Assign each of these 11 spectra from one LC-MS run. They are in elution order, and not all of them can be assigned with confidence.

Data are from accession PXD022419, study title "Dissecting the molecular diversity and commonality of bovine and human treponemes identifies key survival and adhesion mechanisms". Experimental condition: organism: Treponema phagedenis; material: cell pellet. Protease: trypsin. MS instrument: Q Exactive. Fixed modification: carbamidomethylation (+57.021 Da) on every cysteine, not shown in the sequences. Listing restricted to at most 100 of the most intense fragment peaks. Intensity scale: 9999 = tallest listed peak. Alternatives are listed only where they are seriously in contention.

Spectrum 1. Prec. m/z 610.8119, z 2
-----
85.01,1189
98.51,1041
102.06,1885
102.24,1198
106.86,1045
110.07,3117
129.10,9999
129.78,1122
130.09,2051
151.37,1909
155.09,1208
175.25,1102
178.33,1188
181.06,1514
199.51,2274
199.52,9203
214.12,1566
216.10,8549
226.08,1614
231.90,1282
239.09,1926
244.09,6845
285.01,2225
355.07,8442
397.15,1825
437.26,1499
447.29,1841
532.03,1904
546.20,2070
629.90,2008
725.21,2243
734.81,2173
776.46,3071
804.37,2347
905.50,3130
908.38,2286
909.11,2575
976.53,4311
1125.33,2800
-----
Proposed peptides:
* NEAETLDTAKK with an M+1 precursor	high
Fragment annotation: y(4) at 447.29, y(7) +TLD at 776.46, y(8) +E at 905.50, y(9) +A at 976.53, b(2) +NE at 244.09, y(1)-H2O at 129.10, y(1)-NH3 at 130.09, b(2)-H2O at 226.08, a(2) at 216.10, Imm-E at 102.06

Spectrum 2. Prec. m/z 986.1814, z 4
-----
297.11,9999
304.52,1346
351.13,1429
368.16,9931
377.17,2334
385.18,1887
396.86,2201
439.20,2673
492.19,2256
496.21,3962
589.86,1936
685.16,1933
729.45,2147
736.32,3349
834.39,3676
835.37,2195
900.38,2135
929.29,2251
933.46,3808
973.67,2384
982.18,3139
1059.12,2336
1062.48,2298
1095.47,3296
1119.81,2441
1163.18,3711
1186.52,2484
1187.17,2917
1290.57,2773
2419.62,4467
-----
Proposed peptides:
* QQGAAGAGQTQDGGHTDAGPTHGTADDVDYEVVKDN(deam)DDK	low
Fragment annotation: y(3) +DDK at 377.17, y(4) +N(deam) at 492.19, y(6)++ +KD at 368.16, y(7) +V at 834.39, y(8) +V at 933.46, y(9) +E at 1062.48, y(14)++ at 835.37, y(35)+++ at 1186.52, b(4) at 385.18, b(3)-NH3 at 297.11, b(5)-NH3 at 439.20, b(6)-NH3 at 496.21, b(12)-H2O at 1095.47

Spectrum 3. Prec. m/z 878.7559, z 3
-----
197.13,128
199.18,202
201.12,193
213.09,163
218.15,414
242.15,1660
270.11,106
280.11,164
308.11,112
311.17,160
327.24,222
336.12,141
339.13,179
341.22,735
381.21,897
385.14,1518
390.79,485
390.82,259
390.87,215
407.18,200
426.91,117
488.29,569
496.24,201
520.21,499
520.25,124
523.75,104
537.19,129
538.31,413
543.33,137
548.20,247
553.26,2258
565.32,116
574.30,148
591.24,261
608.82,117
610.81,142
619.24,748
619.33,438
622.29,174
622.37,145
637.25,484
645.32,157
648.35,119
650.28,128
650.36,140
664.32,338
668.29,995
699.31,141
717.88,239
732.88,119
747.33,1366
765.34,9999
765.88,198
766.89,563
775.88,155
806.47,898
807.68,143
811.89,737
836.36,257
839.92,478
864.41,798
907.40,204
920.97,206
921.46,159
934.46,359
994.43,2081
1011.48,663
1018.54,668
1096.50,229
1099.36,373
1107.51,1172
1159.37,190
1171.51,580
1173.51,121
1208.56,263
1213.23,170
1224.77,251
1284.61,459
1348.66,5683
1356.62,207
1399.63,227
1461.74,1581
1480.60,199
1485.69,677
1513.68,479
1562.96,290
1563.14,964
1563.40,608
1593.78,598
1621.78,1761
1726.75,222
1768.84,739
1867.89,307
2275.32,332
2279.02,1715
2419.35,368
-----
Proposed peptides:
* AGLISAHRPDSQDICFVPN(deam)GDYAK with an M+2 precursor	high
Fragment annotation: y(2) +AK at 218.15, y(3) +Y at 381.21, y(4) +D at 496.24, y(5) +G at 553.26, y(6) +N(deam) at 668.29, y(7) +P at 765.34, y(8) +V at 864.41, y(9) +F at 1011.48, y(10) +C at 1171.51, b(3) +AGL at 242.15, b(7) at 650.36, b(8) +R at 806.47, b(10) +PD at 1018.54, b(13) +SQD at 1348.66, b(14) +I at 1461.74, b(15) +C at 1621.78, b(16) +F at 1768.84, b(17)++ +V at 934.46, y(2)-NH3 at 201.12, y(6)-H2O at 650.28, y(7)-H2O at 747.33, a(7) at 622.37, a(15) at 1593.78, int(VP) at 197.13, int(PD) at 213.09, int(PN(deam)G) at 270.11, int(CF-CO) at 280.11, int(CF) at 308.11, int(GDY) at 336.12, int(PN(deam)GD) at 385.14, int(CFV) at 407.18, int(PN(deam)GDY) at 548.20, int(PN(deam)GDYA) at 619.24

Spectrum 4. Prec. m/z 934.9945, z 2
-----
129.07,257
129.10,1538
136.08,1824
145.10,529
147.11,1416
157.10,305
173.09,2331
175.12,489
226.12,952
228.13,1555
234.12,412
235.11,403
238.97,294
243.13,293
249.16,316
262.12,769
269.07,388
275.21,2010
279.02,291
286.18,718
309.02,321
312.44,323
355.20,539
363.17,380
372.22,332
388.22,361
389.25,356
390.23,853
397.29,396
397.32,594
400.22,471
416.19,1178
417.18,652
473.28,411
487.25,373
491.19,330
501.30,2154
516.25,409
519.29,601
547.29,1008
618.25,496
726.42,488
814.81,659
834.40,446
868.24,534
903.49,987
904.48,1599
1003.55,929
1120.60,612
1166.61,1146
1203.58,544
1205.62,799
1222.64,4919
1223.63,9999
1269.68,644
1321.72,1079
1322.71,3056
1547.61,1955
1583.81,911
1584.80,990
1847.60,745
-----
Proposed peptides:
* TAINFVGYVSENALN(deam)KK	moderate
* TAINFVGYVSEN(deam)ALNKK	very low
Fragment annotation (first sequence): y(1) +K at 147.11, y(2) +K at 275.21, y(3) +N(deam) at 390.23, y(8) at 904.48, y(9) +V at 1003.55, y(10) +Y at 1166.61, y(11) +G at 1223.63, y(12) +V at 1322.71, y(14) +NF at 1583.81, b(2) +TA at 173.09, b(3) +I at 286.18, b(4) +N at 400.22, b(5) +F at 547.29, y(1)-H2O at 129.10, y(3)-H2O at 372.22, y(11)-H2O at 1205.62, a(2) at 145.10, a(5) at 519.29, int(VG) at 157.10, int(IN) at 228.13, int(NF-CO) at 234.12, int(NF) at 262.12, Imm-Y at 136.08

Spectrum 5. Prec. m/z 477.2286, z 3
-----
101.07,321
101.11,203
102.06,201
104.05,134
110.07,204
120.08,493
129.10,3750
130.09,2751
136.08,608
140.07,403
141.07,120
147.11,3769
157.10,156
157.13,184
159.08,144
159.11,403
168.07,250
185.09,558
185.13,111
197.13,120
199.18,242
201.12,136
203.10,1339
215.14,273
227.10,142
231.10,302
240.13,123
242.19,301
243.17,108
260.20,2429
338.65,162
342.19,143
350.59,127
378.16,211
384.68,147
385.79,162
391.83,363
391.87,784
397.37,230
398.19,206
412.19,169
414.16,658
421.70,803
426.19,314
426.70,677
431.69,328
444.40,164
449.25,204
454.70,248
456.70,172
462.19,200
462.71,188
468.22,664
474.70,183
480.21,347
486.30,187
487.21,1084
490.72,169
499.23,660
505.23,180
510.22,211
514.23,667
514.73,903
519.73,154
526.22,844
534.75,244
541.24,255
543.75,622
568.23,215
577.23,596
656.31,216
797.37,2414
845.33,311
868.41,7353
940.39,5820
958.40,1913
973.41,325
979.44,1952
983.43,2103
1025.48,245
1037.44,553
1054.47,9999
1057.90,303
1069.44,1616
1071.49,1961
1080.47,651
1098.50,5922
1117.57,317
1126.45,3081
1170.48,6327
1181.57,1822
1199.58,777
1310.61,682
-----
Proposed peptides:
* TELLPQFGMDLK, carrying a calcium ion in place of two protons (+37.947 Da) at an undetermined site	very low
Fragment annotation: y(1) +K at 147.11, y(2) +L at 260.20, y(8) at 973.41, y(8)++ at 487.21, y(9)++ +L at 543.75, y(10) +L at 1199.58, b(2) +TE at 231.10, b(10) at 1170.48, y(1)-H2O at 129.10, y(1)-NH3 at 130.09, y(2)-H2O at 242.19, y(2)-NH3 at 243.17, y(9)-H2O++ at 534.75, y(10)-H2O at 1181.57, y(11)-H2O at 1310.61, a(2) at 203.10, Imm-Q at 101.07, Imm-K at 101.11, Imm-E at 102.06, Imm-M at 104.05, Imm-F at 120.08

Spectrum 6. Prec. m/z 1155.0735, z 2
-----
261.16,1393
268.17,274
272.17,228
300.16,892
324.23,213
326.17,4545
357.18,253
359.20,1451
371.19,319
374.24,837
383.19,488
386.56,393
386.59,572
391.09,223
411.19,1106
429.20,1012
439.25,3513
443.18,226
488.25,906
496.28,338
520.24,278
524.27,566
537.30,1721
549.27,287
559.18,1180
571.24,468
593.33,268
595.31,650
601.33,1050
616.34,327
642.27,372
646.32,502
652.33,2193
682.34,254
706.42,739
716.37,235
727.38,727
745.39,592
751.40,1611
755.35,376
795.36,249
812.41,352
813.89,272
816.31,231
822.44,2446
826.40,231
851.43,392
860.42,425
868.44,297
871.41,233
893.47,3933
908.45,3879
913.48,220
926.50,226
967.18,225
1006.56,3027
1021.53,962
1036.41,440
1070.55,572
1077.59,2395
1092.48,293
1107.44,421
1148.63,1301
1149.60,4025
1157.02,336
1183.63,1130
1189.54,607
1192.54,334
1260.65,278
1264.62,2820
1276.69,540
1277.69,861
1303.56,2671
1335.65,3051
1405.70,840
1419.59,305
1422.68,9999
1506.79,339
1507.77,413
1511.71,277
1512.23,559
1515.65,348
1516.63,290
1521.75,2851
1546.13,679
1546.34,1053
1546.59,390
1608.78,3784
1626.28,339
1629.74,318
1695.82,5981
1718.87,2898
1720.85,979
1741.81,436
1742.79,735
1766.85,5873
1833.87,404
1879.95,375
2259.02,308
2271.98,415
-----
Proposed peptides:
* ELGEIASSVSADQLGSYLESPR with an M+1 precursor	very high
Fragment annotation: y(2) +PR at 272.17, y(3) +S at 359.20, y(4) +E at 488.25, y(5) +L at 601.33, y(7) +SY at 851.43, y(8) +G at 908.45, y(9) +L at 1021.53, y(10) +Q at 1149.60, y(11) +D at 1264.62, y(12) +A at 1335.65, y(13) +S at 1422.68, y(14) +V at 1521.75, y(15) +S at 1608.78, y(16) +S at 1695.82, y(17) +A at 1766.85, y(18) +I at 1879.95, b(3) +ELG at 300.16, b(4) +E at 429.20, b(4)-H2O at 411.19, b(5)-H2O at 524.27, b(6)-H2O at 595.31, b(7)-H2O at 682.34, b(9)-H2O at 868.44, int(DQL) at 357.18, int(GEIA) at 371.19

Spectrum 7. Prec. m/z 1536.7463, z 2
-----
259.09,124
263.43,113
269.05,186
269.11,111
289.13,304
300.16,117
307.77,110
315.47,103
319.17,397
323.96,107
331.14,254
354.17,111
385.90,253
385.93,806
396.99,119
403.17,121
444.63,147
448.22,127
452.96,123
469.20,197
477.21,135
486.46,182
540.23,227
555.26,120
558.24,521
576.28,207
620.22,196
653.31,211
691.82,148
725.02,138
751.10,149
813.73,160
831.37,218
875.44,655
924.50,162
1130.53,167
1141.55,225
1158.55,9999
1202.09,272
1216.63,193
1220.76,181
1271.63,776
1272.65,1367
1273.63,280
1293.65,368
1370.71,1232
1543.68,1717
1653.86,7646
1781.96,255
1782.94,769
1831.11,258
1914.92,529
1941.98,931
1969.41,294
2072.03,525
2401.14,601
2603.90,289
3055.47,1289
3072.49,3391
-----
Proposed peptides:
* EELDAIGCLECKPSVVIPGELWQESGR with an M+1 precursor	very high
Fragment annotation: y(3) +SGR at 319.17, y(4) +E at 448.22, y(5) +Q at 576.28, y(7) +LW at 875.44, y(10) +PGE at 1158.55, y(11) +I at 1271.63, y(12) +V at 1370.71, y(15) +PSV at 1653.86, y(16) +K at 1781.96, y(17) +C at 1941.98, y(21) at 2401.14, b(2) +EE at 259.09, b(5) +LDA at 558.24, b(3)-H2O at 354.17, b(4)-H2O at 469.20, b(5)-H2O at 540.23, b(6)-H2O at 653.31, int(CK) at 289.13, int(LDA) at 300.16, int(IGC) at 331.14, int(CLE) at 403.17, y(11) M+1 at 1272.65

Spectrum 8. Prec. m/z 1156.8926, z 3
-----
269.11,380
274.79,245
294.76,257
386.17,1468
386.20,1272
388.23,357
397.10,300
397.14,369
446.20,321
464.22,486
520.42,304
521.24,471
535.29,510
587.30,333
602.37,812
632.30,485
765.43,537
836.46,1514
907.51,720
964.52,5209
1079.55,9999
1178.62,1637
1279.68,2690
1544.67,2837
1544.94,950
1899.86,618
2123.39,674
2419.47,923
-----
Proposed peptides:
* GGSYVVSVNNTDYNVTSSGSSITVN(deam)GAAYTINVR with an M+1 precursor	high
Fragment annotation: y(3) +NVR at 388.23, y(5) +TI at 602.37, y(6) +Y at 765.43, y(7) +A at 836.46, y(8) +A at 907.51, y(9) +G at 964.52, y(10) +N(deam) at 1079.55, y(11) +V at 1178.62, y(12) +T at 1279.68, b(5) at 464.22, b(5)-H2O at 446.20, b(7)-H2O at 632.30

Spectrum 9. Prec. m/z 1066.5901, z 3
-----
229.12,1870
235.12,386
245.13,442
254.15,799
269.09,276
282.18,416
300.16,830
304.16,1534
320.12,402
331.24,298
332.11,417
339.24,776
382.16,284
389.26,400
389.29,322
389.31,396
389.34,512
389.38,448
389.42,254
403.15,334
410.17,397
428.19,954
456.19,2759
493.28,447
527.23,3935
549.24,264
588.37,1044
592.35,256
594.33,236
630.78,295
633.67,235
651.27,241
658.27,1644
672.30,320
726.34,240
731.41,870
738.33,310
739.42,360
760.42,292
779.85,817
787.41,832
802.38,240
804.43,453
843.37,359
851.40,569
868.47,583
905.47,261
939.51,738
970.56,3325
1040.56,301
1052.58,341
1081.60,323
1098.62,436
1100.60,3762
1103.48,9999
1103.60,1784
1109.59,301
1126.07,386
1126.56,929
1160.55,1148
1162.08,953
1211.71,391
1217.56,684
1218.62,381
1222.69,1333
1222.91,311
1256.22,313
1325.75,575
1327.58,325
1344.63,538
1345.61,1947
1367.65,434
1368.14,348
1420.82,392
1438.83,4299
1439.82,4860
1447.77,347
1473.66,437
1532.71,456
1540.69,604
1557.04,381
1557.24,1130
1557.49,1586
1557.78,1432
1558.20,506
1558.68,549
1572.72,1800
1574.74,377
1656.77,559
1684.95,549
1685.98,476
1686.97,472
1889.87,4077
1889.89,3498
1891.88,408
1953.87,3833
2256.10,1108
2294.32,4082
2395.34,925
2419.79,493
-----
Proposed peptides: no reliable match

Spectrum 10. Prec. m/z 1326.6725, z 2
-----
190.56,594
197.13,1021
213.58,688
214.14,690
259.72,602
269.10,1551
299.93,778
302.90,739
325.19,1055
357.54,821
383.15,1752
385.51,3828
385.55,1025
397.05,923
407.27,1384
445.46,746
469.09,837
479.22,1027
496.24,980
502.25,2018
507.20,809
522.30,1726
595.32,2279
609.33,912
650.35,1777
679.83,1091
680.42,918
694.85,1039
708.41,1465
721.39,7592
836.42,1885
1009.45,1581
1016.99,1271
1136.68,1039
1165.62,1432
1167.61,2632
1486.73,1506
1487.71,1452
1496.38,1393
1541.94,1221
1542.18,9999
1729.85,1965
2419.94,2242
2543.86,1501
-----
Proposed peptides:
* VPVGAGNIVDKDGFDFLADAGADFIK with an M+1 precursor	high
Fragment annotation: y(3) +FIK at 407.27, y(4) +D at 522.30, y(6) +GA at 650.35, y(7) +A at 721.39, y(8) +D at 836.42, y(11) +FLA at 1167.61, y(14) +GFD at 1486.73, y(16) +KD at 1729.85, b(2) +VP at 197.13, b(7) at 595.32, b(8) +I at 708.41, b(12) at 1165.62, a(8) at 680.42, int(PVGA) at 325.19

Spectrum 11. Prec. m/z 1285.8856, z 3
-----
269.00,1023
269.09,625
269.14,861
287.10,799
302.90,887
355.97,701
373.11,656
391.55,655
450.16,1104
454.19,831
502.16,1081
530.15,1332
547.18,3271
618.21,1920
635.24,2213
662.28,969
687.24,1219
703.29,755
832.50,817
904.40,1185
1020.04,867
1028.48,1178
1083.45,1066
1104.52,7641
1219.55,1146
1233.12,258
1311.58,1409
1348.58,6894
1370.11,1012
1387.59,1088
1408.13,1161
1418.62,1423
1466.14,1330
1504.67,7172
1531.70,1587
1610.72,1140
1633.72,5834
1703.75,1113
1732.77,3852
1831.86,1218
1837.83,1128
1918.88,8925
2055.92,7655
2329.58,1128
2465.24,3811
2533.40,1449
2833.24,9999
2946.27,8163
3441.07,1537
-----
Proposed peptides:
* NGN(deam)YNACINPDCEYLHSVVEGVEDTVIERDENE with an M+1 precursor	low
* N(deam)GNYNACINPDCEYLHSVVEGVEDTVIERDENE with an M+1 precursor	very low
Fragment annotation (first sequence): y(5) at 662.28, y(7) +IE at 904.40, y(9) +TV at 1104.52, y(10) +D at 1219.55, y(11) +E at 1348.58, y(13) +GV at 1504.67, y(14) +E at 1633.72, y(15) +V at 1732.77, y(16) +V at 1831.86, y(17) +S at 1918.88, y(18) +H at 2055.92, y(18)++ at 1028.48, y(24) at 2833.24, y(27)++ +CIN at 1610.72, b(3) +NGN(deam) at 287.10, b(4) +Y at 450.16, b(6) +NA at 635.24, y(24)-H2O++ at 1408.13, b(3)-H2O at 269.09, b(5)-NH3 at 547.18, b(6)-NH3 at 618.21, int(PDC) at 373.11, int(PDCE) at 502.16